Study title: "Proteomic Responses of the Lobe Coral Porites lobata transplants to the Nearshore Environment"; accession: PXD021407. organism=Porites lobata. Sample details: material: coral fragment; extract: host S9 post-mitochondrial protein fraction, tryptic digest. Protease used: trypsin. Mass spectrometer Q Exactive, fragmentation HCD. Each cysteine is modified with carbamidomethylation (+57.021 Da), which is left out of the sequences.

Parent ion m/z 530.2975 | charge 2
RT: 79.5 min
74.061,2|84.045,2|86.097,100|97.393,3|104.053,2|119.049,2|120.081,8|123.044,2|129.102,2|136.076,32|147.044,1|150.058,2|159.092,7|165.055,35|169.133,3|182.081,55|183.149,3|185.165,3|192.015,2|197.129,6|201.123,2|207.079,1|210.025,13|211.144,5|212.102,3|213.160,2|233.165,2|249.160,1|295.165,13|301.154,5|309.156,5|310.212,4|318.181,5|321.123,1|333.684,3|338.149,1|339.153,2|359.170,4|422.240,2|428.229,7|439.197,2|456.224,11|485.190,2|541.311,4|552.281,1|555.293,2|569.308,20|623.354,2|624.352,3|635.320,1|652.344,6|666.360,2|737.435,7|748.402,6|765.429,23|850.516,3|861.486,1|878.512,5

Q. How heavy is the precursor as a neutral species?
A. Neutral mass: 1058.580 Da; formula: (m/z − 1.00728) × 2.

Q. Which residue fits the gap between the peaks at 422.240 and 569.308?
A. The match is phenylalanine (F): gap 147.068, residue mass 147.068.

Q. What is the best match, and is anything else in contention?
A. {"LPPNFPVIY": "99%"}

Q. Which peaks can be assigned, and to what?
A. 86.097 = immonium L/I | 120.081 = immonium F | 136.076 = immonium Y | 169.133 = int PV-CO | 182.081 = y1 | 183.149 = a2 | 185.165 = int VI-CO | 197.129 = int PV | 211.144 = b2 | 212.102 = int PN | 213.160 = int VI | 295.165 = y2 | 309.156 = int PPN | 310.212 = int PVI | 359.170 = int PNF | 422.240 = b4 | 456.224 = int PPNF | 541.311 = a5 | 552.281 = b5-NH3 | 555.293 = int PNFPV | 569.308 = b5 | 652.344 = int PPNFPV | 666.360 = b6 | 737.435 = a7 | 748.402 = b7-NH3 | 765.429 = b7 | 850.516 = a8 | 861.486 = b8-NH3 | 878.512 = b8

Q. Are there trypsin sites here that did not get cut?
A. The peptide contains none.

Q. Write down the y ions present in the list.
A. y1 and y2.

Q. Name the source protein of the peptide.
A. phosphoenolpyruvate carboxykinase (GTP) (PLOB_00004381, A0ABN8QBF0), residues 5 to 13.

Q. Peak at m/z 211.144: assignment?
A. You are looking at b2 at m/z 211.144, which corresponds to the first 2 residues (LP), charge 1+.